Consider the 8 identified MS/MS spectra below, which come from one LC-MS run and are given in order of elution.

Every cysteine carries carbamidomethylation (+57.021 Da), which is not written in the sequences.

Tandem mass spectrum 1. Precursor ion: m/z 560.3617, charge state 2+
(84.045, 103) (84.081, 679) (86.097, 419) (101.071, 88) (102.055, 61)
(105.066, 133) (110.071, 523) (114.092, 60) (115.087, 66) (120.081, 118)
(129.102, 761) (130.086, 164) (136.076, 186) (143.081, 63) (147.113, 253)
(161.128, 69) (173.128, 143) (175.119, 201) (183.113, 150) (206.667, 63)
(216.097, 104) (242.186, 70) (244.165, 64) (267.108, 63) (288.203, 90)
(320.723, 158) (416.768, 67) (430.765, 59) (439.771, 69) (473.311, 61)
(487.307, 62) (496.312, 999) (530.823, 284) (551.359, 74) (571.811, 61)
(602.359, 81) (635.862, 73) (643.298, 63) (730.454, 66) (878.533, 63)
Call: IKIQTIYLK
Assignment confidence: high, 90%
Mods: none
Error: +2.2 ppm
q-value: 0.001
Neutral mass: 1118.709 Da
Peaks accounted for:
(84.045, 103) [immonium Q-NH3] (84.081, 679) [immonium K-NH3] (86.097, 419) [immonium L/I] (101.071, 88) [immonium Q] (102.055, 61) [?]
(105.066, 133) [?] (110.071, 523) [?] (114.092, 60) [?] (115.087, 66) [?] (120.081, 118) [?]
(129.102, 761) [y1-H2O] (130.086, 164) [y1-NH3] (136.076, 186) [immonium Y] (143.081, 63) [?] (147.113, 253) [y1]
(161.128, 69) [?] (173.128, 143) [?] (175.119, 201) [?] (183.113, 150) [?] (206.667, 63) [?]
(216.097, 104) [?] (242.186, 70) [b2] (244.165, 64) [?] (267.108, 63) [?] (288.203, 90) [?]
(320.723, 158) [?] (416.768, 67) [?] (430.765, 59) [b7++] (439.771, 69) [y7++] (473.311, 61) [?]
(487.307, 62) [b8++] (496.312, 999) [?] (530.823, 284) [?] (551.359, 74) [precursor-H2O++] (571.811, 61) [?]
(602.359, 81) [?] (635.862, 73) [?] (643.298, 63) [?] (730.454, 66) [?] (878.533, 63) [y7]

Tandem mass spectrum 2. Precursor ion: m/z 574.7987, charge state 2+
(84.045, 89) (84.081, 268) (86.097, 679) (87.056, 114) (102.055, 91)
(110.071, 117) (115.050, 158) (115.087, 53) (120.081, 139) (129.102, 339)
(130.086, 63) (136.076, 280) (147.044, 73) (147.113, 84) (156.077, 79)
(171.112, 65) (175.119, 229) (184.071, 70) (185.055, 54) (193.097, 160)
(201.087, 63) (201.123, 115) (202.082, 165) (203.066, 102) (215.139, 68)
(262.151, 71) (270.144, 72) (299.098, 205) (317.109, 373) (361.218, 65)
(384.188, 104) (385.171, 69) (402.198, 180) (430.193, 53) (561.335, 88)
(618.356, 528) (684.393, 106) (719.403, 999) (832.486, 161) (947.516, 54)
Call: GGSDITGSIVSR
Assignment confidence: very high, 99%
Mods: none
Error: -0.4 ppm
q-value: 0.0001
Neutral mass: 1147.583 Da
Peaks accounted for:
(84.045, 89) [?] (84.081, 268) [?] (86.097, 679) [immonium L/I] (87.056, 114) [a2] (102.055, 91) [?]
(110.071, 117) [?] (115.050, 158) [b2] (115.087, 53) [?] (120.081, 139) [?] (129.102, 339) [?]
(130.086, 63) [?] (136.076, 280) [?] (147.044, 73) [?] (147.113, 84) [?] (156.077, 79) [?]
(171.112, 65) [?] (175.119, 229) [y1] (184.071, 70) [b3-H2O] (185.055, 54) [int. SD-H2O] (193.097, 160) [?]
(201.087, 63) [?] (201.123, 115) [int. SI] (202.082, 165) [b3] (203.066, 102) [int. SD] (215.139, 68) [int. IT]
(262.151, 71) [y2] (270.144, 72) [?] (299.098, 205) [b4-H2O] (317.109, 373) [b4] (361.218, 65) [y3]
(384.188, 104) [?] (385.171, 69) [?] (402.198, 180) [a5] (430.193, 53) [b5] (561.335, 88) [y5]
(618.356, 528) [y6] (684.393, 106) [?] (719.403, 999) [y7] (832.486, 161) [y8] (947.516, 54) [y9]

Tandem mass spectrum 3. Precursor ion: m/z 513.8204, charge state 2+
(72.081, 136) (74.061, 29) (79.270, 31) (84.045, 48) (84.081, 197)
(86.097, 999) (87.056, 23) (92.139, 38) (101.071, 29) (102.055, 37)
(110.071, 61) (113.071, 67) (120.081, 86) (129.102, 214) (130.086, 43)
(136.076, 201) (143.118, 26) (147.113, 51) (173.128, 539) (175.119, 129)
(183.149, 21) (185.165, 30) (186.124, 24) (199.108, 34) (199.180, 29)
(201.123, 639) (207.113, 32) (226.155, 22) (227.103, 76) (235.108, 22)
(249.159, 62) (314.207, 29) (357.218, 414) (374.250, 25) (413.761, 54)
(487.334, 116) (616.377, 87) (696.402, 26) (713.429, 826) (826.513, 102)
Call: SIIPEIAKR
Assignment confidence: very high, 99%
Mods: none
Error: +2.8 ppm
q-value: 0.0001
Neutral mass: 1025.626 Da
Peaks accounted for:
(72.081, 136) [?] (74.061, 29) [?] (79.270, 31) [?] (84.045, 48) [immonium E-H2O] (84.081, 197) [immonium K-NH3]
(86.097, 999) [immonium L/I] (87.056, 23) [?] (92.139, 38) [?] (101.071, 29) [?] (102.055, 37) [immonium E]
(110.071, 61) [?] (113.071, 67) [?] (120.081, 86) [?] (129.102, 214) [?] (130.086, 43) [?]
(136.076, 201) [?] (143.118, 26) [?] (147.113, 51) [?] (173.128, 539) [a2] (175.119, 129) [y1]
(183.149, 21) [?] (185.165, 30) [?] (186.124, 24) [?] (199.108, 34) [int. PE-CO] (199.180, 29) [?]
(201.123, 639) [b2] (207.113, 32) [?] (226.155, 22) [?] (227.103, 76) [int. PE] (235.108, 22) [?]
(249.159, 62) [?] (314.207, 29) [b3] (357.218, 414) [y6++] (374.250, 25) [y3] (413.761, 54) [y7++]
(487.334, 116) [y4] (616.377, 87) [y5] (696.402, 26) [y6-NH3] (713.429, 826) [y6] (826.513, 102) [y7]

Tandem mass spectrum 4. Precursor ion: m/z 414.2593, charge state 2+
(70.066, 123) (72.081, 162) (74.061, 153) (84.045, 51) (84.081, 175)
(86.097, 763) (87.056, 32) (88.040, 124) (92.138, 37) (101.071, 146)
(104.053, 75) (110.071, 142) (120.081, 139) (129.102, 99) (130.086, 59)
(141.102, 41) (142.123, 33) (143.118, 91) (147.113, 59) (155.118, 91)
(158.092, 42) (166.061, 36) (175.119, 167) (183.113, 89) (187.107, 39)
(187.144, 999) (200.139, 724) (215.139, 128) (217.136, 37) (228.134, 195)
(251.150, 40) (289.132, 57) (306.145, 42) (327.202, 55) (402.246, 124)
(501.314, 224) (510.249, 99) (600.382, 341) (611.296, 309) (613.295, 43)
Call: NIVVGLGR
Assignment confidence: high, 95%
Mods: none
Error: +1.9 ppm
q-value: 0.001
Neutral mass: 826.504 Da
Peaks accounted for:
(70.066, 123) [?] (72.081, 162) [immonium V] (74.061, 153) [?] (84.045, 51) [?] (84.081, 175) [?]
(86.097, 763) [immonium L/I] (87.056, 32) [a1] (88.040, 124) [?] (92.138, 37) [?] (101.071, 146) [?]
(104.053, 75) [?] (110.071, 142) [?] (120.081, 139) [?] (129.102, 99) [?] (130.086, 59) [?]
(141.102, 41) [?] (142.123, 33) [?] (143.118, 91) [?] (147.113, 59) [?] (155.118, 91) [?]
(158.092, 42) [y1-NH3] (166.061, 36) [?] (175.119, 167) [y1] (183.113, 89) [?] (187.107, 39) [?]
(187.144, 999) [?] (200.139, 724) [a2] (215.139, 128) [?] (217.136, 37) [?] (228.134, 195) [b2]
(251.150, 40) [?] (289.132, 57) [?] (306.145, 42) [?] (327.202, 55) [b3] (402.246, 124) [y4]
(501.314, 224) [y5] (510.249, 99) [?] (600.382, 341) [y6] (611.296, 309) [?] (613.295, 43) [?]

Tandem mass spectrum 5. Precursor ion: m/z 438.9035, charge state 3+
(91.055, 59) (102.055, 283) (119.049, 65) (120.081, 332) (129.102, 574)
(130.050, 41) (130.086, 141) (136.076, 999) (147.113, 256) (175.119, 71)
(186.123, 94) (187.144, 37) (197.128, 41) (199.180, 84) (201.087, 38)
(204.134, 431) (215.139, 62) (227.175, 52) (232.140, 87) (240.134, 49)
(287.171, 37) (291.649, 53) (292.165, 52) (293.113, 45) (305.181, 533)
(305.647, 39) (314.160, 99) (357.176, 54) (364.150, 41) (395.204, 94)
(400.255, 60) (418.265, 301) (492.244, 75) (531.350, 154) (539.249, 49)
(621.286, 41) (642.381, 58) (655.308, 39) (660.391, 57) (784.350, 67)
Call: YKEAYELLTGK
Assignment confidence: very high, 99%
Mods: none
Error: +1.5 ppm
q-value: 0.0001
Neutral mass: 1313.689 Da
Peaks accounted for:
(91.055, 59) [?] (102.055, 283) [immonium E] (119.049, 65) [?] (120.081, 332) [?] (129.102, 574) [y1-H2O]
(130.050, 41) [?] (130.086, 141) [y1-NH3] (136.076, 999) [immonium Y] (147.113, 256) [y1] (175.119, 71) [?]
(186.123, 94) [y2-H2O] (187.144, 37) [int. LT-CO] (197.128, 41) [int. LT-H2O] (199.180, 84) [int. LL-CO] (201.087, 38) [int. EA]
(204.134, 431) [y2] (215.139, 62) [int. LT] (227.175, 52) [int. LL] (232.140, 87) [?] (240.134, 49) [?]
(287.171, 37) [y3-H2O] (291.649, 53) [?] (292.165, 52) [b2] (293.113, 45) [int. YE] (305.181, 533) [y3]
(305.647, 39) [?] (314.160, 99) [?] (357.176, 54) [?] (364.150, 41) [int. EAY] (395.204, 94) [?]
(400.255, 60) [y4-H2O] (418.265, 301) [y4] (492.244, 75) [b4] (531.350, 154) [y5] (539.249, 49) [?]
(621.286, 41) [?] (642.381, 58) [y6-H2O] (655.308, 39) [b5] (660.391, 57) [y6] (784.350, 67) [b6]

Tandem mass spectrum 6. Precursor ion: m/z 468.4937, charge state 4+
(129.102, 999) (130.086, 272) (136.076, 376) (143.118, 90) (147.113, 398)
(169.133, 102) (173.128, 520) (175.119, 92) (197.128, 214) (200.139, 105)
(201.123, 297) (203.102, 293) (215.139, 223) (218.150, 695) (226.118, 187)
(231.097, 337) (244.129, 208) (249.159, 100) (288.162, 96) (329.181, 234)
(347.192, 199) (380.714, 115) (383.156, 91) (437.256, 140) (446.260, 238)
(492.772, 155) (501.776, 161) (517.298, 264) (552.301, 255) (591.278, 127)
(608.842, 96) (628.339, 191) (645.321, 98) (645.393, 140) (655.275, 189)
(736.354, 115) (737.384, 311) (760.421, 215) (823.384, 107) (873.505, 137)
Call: M(ox)TDKYITEIDKAVEAK
Assignment confidence: very high, 99%
Mods: oxidation on M1
Error: +3.4 ppm
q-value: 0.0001
Neutral mass: 1869.946 Da
Peaks accounted for:
(129.102, 999) [y1-H2O] (130.086, 272) [y1-NH3] (136.076, 376) [immonium Y] (143.118, 90) [?] (147.113, 398) [y1]
(169.133, 102) [?] (173.128, 520) [?] (175.119, 92) [?] (197.128, 214) [int. IT-H2O] (200.139, 105) [y2-H2O]
(201.123, 297) [y2-NH3] (203.102, 293) [int. TE-CO] (215.139, 223) [int. IT] (218.150, 695) [y2] (226.118, 187) [?]
(231.097, 337) [int. TE] (244.129, 208) [int. DK] (249.159, 100) [?] (288.162, 96) [?] (329.181, 234) [y3-H2O]
(347.192, 199) [y3] (380.714, 115) [y7++] (383.156, 91) [?] (437.256, 140) [y8++] (446.260, 238) [y4]
(492.772, 155) [y9-H2O++] (501.776, 161) [y9++] (517.298, 264) [y5] (552.301, 255) [y10++] (591.278, 127) [b5-CH4SO]
(608.842, 96) [y11++] (628.339, 191) [?] (645.321, 98) [?] (645.393, 140) [y6] (655.275, 189) [b5]
(736.354, 115) [?] (737.384, 311) [?] (760.421, 215) [y7] (823.384, 107) [?] (873.505, 137) [y8]

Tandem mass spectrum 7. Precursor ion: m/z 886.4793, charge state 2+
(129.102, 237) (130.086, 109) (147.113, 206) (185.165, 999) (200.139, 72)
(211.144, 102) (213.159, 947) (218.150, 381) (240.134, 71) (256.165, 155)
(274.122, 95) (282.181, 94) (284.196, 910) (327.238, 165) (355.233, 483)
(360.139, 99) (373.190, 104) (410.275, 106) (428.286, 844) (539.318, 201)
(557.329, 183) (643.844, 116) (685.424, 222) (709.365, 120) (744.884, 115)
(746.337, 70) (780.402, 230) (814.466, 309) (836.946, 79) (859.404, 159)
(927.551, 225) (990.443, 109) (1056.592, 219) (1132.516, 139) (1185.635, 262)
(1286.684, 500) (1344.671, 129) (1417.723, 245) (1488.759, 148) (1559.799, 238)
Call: VIAAMTEEIEKEPLAK
Assignment confidence: very high, 99%
Mods: none
Error: +0.2 ppm
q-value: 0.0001
Neutral mass: 1770.944 Da
Peaks accounted for:
(129.102, 237) [y1-H2O] (130.086, 109) [y1-NH3] (147.113, 206) [y1] (185.165, 999) [a2] (200.139, 72) [y2-H2O]
(211.144, 102) [int. PL] (213.159, 947) [b2] (218.150, 381) [y2] (240.134, 71) [?] (256.165, 155) [int. IAA]
(274.122, 95) [int. AAM] (282.181, 94) [int. PLA] (284.196, 910) [b3] (327.238, 165) [a4] (355.233, 483) [b4]
(360.139, 99) [int. TEE] (373.190, 104) [?] (410.275, 106) [y4-H2O] (428.286, 844) [y4] (539.318, 201) [y5-H2O]
(557.329, 183) [y5] (643.844, 116) [y11++] (685.424, 222) [y6] (709.365, 120) [y12++] (744.884, 115) [y13++]
(746.337, 70) [?] (780.402, 230) [y14++] (814.466, 309) [y7] (836.946, 79) [y15++] (859.404, 159) [?]
(927.551, 225) [y8] (990.443, 109) [?] (1056.592, 219) [y9] (1132.516, 139) [?] (1185.635, 262) [y10]
(1286.684, 500) [y11] (1344.671, 129) [b12] (1417.723, 245) [y12] (1488.759, 148) [y13] (1559.799, 238) [y14]

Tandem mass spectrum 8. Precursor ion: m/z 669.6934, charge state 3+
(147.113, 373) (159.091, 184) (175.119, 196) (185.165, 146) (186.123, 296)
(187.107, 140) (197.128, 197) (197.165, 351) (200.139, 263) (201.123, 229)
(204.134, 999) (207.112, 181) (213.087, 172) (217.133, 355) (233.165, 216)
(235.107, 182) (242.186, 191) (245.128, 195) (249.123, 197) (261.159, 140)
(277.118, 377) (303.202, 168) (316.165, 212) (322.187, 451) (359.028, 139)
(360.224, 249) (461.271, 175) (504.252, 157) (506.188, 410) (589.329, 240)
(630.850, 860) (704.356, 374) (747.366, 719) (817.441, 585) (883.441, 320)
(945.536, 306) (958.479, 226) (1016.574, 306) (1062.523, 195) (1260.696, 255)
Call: KIFENDPFAKLDQTGVGK
Assignment confidence: very high, 99%
Mods: none
Error: +5.5 ppm
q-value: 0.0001
Neutral mass: 2006.058 Da
Peaks accounted for:
(147.113, 373) [y1] (159.091, 184) [?] (175.119, 196) [?] (185.165, 146) [?] (186.123, 296) [b3-H2O++]
(187.107, 140) [y2-NH3] (197.128, 197) [?] (197.165, 351) [?] (200.139, 263) [int. AK] (201.123, 229) [?]
(204.134, 999) [y2] (207.112, 181) [?] (213.087, 172) [int. DP] (217.133, 355) [int. PF-CO] (233.165, 216) [int. IF-CO]
(235.107, 182) [?] (242.186, 191) [b2] (245.128, 195) [int. PF] (249.123, 197) [int. FE-CO] (261.159, 140) [int. IF]
(277.118, 377) [int. FE] (303.202, 168) [y3] (316.165, 212) [int. PFA] (322.187, 451) [?] (359.028, 139) [?]
(360.224, 249) [y4] (461.271, 175) [y5] (504.252, 157) [?] (506.188, 410) [int. FEND] (589.329, 240) [y6]
(630.850, 860) [y12++] (704.356, 374) [y7] (747.366, 719) [b6] (817.441, 585) [y8] (883.441, 320) [y16++]
(945.536, 306) [y9] (958.479, 226) [?] (1016.574, 306) [y10] (1062.523, 195) [b9] (1260.696, 255) [y12]

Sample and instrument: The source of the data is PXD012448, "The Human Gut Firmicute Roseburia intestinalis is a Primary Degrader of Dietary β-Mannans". This sample is of Roseburia intestinalis L1-82 origin. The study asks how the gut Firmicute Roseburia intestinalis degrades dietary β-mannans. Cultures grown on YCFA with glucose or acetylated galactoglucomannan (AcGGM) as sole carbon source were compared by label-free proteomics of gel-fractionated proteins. The sample: strain: L1-82; genome: PRJNA30005; medium: YCFA with 0.5% glucose; time: mid-exponential phase. Peptides were generated by digestion with trypsin. Spectra were acquired by HCD fragmentation; the instrument was Q Exactive.